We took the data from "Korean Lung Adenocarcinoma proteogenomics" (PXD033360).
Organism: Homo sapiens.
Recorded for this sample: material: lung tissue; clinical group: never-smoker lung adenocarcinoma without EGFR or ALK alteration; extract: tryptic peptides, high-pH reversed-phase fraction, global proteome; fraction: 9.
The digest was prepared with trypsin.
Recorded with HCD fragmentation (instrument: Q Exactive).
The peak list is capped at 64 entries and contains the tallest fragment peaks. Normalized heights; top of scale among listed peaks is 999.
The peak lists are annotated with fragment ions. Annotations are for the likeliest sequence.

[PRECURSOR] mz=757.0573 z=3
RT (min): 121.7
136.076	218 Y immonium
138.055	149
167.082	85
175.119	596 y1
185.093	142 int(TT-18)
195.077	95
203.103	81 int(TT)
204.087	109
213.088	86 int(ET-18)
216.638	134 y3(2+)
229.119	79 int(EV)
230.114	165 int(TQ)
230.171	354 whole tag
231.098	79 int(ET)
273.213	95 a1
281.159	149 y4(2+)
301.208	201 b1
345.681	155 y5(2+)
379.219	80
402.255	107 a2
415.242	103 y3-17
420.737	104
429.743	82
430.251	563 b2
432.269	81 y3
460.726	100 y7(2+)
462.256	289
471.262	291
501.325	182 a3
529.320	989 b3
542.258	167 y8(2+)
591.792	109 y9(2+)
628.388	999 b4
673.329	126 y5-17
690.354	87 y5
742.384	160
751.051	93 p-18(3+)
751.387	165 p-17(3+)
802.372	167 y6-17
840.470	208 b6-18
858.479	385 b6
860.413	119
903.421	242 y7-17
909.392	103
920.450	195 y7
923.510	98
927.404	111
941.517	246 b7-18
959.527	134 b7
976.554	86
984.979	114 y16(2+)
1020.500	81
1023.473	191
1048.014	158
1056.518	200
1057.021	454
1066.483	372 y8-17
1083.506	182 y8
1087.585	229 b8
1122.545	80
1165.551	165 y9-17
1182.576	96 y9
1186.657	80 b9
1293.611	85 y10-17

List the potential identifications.
  [TMT6plex]-AEVVETTQVYTEEETRR, probability 0.99

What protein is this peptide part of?
Plectin (PLEC, Q15149), residues 3686 to 3702.